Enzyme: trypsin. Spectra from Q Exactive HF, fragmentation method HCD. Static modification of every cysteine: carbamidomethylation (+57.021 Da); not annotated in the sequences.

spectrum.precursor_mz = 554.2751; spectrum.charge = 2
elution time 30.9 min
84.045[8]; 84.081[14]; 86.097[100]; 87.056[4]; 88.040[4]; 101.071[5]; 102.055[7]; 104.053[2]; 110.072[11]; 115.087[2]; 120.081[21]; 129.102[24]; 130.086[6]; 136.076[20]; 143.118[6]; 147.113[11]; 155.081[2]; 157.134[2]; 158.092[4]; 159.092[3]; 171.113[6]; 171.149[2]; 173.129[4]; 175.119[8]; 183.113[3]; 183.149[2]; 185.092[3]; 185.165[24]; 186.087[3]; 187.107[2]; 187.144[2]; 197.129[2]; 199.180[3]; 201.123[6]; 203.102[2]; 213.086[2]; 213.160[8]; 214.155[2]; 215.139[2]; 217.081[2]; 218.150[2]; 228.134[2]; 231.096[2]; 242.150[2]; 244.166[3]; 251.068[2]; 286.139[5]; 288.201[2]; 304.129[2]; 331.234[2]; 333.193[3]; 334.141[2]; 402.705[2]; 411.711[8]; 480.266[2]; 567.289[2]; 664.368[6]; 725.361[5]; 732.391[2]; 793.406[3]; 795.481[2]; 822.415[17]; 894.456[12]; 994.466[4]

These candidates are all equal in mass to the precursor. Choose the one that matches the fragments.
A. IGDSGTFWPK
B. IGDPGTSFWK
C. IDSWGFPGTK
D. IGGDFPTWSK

B. Matched b and y fragment ions: 7 for A, 10 for B, 2 for C and 4 for D.

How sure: 99%
Ions assigned: Imm-K-NH3 = 84.081, Imm-L/I = 86.097, Imm-D = 88.040, Imm-F = 120.081, y1-H2O = 129.102, y1-NH3 = 130.086, a2 = 143.118, y1 = 147.113, internal PG = 155.081, Imm-W = 159.092, b2 = 171.113, internal DP-CO = 185.092, internal DP = 213.086, b3 = 286.139, y2 = 333.193, y7-H2O++ = 402.705, y7++ = 411.711, y3 = 480.266, y4 = 567.289, y6 = 725.361, y7 = 822.415, y9 = 994.466
Probably co-isolated: LVTEGFELAK, charge 2, m/z 553.81; its peaks: b2 = 213.160, y2 = 218.150, y3 = 331.234, y6 = 664.368, y7 = 793.406, y8 = 894.456